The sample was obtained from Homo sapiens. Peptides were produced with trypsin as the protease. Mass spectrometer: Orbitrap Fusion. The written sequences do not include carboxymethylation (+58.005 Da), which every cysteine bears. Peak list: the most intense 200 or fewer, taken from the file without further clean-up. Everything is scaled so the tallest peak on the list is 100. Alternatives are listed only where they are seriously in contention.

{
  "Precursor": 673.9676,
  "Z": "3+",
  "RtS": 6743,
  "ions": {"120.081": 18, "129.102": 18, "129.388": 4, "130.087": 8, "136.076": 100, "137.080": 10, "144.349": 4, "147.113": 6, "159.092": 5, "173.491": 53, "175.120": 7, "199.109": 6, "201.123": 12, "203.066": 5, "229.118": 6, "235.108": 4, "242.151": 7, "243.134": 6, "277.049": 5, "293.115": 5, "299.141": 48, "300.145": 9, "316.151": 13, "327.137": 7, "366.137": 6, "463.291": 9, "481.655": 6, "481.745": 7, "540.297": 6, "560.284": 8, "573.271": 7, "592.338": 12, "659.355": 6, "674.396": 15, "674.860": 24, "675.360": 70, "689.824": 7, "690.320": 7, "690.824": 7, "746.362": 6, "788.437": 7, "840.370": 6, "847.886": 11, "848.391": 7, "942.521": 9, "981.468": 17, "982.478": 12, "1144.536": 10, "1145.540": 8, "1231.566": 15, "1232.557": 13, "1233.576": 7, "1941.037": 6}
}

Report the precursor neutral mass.
That works out to 2018.881 Da: (m/z − 1.00728) × 3.

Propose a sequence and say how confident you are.
YYSDLFSYCDIESTKK
Chance of being right: 99%

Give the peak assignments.
immonium F 120.08 | y1-H2O 129.10 | y1-NH3 130.09 | immonium Y 136.08 | immonium Y 13C 137.08 | y1 147.11 | a2 299.14 | a2 13C 300.15 | b2 327.14 | internal-YSD 366.14 | y4 463.29 | y5 592.34 | y11++ 689.82 | y11++ 13C 690.32 | y11++ 13C2 690.82 | y12++ 746.36 | y8 981.47 | y8 13C 982.48 | y9 1144.54 | y9 13C 1145.54 | y10 1231.57

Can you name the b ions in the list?
b2.